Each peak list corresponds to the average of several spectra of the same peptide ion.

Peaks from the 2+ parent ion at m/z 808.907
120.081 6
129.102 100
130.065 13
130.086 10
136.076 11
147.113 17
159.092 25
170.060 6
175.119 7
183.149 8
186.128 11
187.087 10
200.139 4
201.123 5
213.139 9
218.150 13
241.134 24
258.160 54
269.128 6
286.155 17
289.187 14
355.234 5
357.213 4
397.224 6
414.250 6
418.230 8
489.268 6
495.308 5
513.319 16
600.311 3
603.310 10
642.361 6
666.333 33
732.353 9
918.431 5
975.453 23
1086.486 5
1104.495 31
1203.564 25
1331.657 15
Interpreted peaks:
y(1) +K	147.113
y(2) +A	218.150
y(3) +A	289.187
y(4) +E	418.230
y(5) +A	489.268
y(6) +N	603.310
y(7) +E	732.353
y(8) +W	918.431
y(9) +G	975.453
y(10) +E	1104.495
y(11) +V	1203.564
y(12) +K	1331.657
y(12)++	666.333
b(2) +WV	286.155
b(3) +K	414.250
b(4) +V	513.319
b(5) +E	642.361
y(1)-H2O	129.102
y(1)-NH3	130.086
y(2)-H2O	200.139
y(2)-NH3	201.123
y(10)-H2O	1086.486
b(3)-NH3	397.224
b(4)-H2O	495.308
a(2)	258.160
internal KVE	357.213
immonium W	159.092
Call: WVKVEGWENAEAAK 99%
Source protein: Inorganic pyrophosphatase (ppa, P0A7A9)
Species: Escherichia coli
Order not fixed by the main ion series: W1-V2

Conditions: Biological source: Escherichia coli. Precursor fragmentation: HCD.